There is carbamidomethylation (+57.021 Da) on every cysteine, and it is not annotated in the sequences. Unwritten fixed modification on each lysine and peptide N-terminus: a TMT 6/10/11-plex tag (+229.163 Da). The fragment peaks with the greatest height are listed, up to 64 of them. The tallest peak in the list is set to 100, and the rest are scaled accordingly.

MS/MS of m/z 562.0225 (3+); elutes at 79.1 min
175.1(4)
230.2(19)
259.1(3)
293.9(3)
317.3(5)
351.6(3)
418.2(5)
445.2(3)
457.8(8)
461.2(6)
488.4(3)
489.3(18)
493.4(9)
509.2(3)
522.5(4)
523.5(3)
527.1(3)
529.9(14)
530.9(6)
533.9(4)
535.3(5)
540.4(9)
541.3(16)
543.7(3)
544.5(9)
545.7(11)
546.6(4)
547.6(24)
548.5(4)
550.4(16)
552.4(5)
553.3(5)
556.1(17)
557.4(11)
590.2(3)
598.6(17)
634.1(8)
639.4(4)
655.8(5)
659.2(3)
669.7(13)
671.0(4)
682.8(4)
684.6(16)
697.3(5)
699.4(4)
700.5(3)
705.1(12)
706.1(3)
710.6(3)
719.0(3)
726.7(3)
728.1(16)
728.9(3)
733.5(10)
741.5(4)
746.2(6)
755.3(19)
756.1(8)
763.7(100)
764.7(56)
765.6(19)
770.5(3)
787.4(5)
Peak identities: [(175.1, "y1"), (317.3, "b1"), (418.2, "b2"), (457.8, "y6²⁺"), (489.3, "b3"), (493.4, "y7²⁺"), (540.4, "y5-NH3"), (557.4, "y5"), (598.6, "y9²⁺"), (634.1, "y10²⁺"), (669.7, "b9²⁺"), (684.6, "y11²⁺"), (699.4, "b5"), (705.1, "b10²⁺"), (755.3, "b11²⁺"), (770.5, "b6")]
Proposed peptide: STAPIAKPLATR 0.99
Modifications: only the fixed ones | Elemental formula: C70[13C]8H136N18[15N]2O20 | Mass error: +0.5 ppm | Matched intensity: 26% | Protein: Polycomb protein SUZ12 (SUZ12, Q15022)

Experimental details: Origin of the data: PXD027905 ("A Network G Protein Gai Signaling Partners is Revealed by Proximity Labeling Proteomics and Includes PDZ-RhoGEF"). This sample is of Homo sapiens origin. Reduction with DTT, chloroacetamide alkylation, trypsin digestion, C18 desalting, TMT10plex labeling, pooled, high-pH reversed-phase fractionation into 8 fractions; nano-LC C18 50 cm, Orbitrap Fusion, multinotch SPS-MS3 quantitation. Proteins were cut into peptides with trypsin. Which instrument and fragmentation? Orbitrap Fusion and CID. Fragment masses are of low resolution, good to about 0.5 m/z.